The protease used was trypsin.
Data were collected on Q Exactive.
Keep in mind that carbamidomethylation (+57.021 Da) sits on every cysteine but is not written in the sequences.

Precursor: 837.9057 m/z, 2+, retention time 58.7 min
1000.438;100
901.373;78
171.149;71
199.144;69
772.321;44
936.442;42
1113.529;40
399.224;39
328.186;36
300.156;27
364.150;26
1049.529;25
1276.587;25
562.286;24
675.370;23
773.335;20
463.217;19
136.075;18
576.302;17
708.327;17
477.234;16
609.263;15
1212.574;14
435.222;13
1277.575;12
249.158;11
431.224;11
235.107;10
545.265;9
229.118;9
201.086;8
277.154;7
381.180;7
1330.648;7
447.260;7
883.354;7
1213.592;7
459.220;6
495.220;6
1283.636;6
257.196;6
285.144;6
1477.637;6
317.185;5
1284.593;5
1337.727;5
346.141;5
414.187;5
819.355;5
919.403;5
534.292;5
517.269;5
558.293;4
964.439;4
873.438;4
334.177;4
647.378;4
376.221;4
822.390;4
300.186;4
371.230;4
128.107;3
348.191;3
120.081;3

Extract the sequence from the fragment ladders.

With a charge of 2+, the precursor at m/z 837.9057 amounts to 1673.797 Da as a neutral molecule.

y ions, from the C-terminus, starting at water plus a proton (19.018):
y ion 381.180: +362.162 = a gap, not read here
y ion 495.220: +114.040 = N
y ion 609.263: +114.043 = N
y ion 772.321: +163.058 = Y
y ion 901.373: +129.052 = E
y ion 1000.438: +99.065 = V
y ion 1113.529: +113.091 = L/I
y ion 1276.587: +163.058 = Y
From the final y ion to the whole peptide (MH+): 398.22 = a gap, not read here

Here is the b series, read from the N-terminus and starting from a proton (1.007):
b2 199.144: +198.137 = possibly V + V
b3 328.186: +129.042 = E
b4 399.224: +71.038 = A
b5 562.286: +163.062 = Y
b6 675.370: +113.084 = L/I

So far the sequence reads (198.137 Da)EAYLVEYNN(362.162 Da), with masses in place of the unread parts. Each L may be isoleucine.

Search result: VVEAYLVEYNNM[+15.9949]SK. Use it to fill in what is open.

- VV: calculated 198.137, observed 198.137
- M[+15.9949]SK: calculated 362.162, observed 362.162
The peptide's calculated mass is 1673.797 Da.

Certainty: 99%
Explained peaks:
136.075 → imm. Y
171.149 → a2
199.144 → b2
201.086 → int EA
229.118 → int VE
235.107 → int AY
249.158 → int YL-CO
277.154 → int YL
300.156 → int VEA
328.186 → b3
348.191 → int AYL
364.150 → y3-NH3
371.230 → a4
376.221 → int YLV
381.180 → y3
399.224 → b4
431.224 → y4-CH4SO
447.260 → int AYLV
463.217 → int VEAY
477.234 → int EAYL
495.220 → y4
534.292 → a5
545.265 → y5-CH4SO
562.286 → b5
609.263 → y5
647.378 → a6
675.370 → b6
708.327 → y6-CH4SO
772.321 → y6
883.354 → y7-H2O
901.373 → y7
936.442 → y8-CH4SO
1000.438 → y8
1049.529 → y9-CH4SO
1113.529 → y9
1276.587 → y10